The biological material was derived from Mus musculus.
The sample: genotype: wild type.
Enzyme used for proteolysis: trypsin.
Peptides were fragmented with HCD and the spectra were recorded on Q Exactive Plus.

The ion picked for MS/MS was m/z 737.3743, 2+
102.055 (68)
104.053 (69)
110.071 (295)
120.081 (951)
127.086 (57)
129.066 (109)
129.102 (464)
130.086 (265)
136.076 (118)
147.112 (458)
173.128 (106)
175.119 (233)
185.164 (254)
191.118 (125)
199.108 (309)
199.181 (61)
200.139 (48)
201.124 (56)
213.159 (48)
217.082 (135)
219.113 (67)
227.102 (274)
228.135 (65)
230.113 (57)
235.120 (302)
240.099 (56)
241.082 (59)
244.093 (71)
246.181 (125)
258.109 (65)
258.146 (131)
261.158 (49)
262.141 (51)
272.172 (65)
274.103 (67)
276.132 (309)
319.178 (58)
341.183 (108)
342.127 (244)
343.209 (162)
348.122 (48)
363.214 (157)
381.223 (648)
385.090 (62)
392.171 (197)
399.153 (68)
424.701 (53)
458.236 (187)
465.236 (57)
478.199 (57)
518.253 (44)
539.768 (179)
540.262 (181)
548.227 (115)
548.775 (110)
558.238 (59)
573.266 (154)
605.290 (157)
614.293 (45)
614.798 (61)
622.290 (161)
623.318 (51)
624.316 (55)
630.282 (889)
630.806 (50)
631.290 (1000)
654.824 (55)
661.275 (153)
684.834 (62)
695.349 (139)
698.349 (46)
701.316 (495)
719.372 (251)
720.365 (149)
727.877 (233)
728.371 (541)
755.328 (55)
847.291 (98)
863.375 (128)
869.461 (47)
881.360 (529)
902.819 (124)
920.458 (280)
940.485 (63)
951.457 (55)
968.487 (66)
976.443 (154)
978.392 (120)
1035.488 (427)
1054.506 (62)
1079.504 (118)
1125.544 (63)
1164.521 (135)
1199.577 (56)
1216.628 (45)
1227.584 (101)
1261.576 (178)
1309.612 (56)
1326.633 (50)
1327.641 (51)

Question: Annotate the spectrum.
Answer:
147.11,y1+
381.22,y3+
624.32,y5+
695.35,y6+
920.46,y9+
1035.49,y10+
518.25,y10++
1164.52,y11+
1261.58,y12+
631.29,y12++
213.16,b2+
1327.64,b13+
129.10,y1-H2O+
130.09,y1-NH3+
363.21,y3-H2O+
622.29,y12-H2O++
1309.61,b13-H2O+
185.16,a2+
728.37,precursor-H2O++
342.13,int. PEN(+0.98)
399.15,int. PEN(+0.98)G
102.06,E immonium
110.07,H immonium

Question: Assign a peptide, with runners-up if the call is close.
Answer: VIPEN(+0.98)GPAAQDPHK [99%]

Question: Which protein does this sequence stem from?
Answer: 2-oxoglutarate dehydrogenase complex component E1 (Ogdh, Q60597), residues 884 to 897.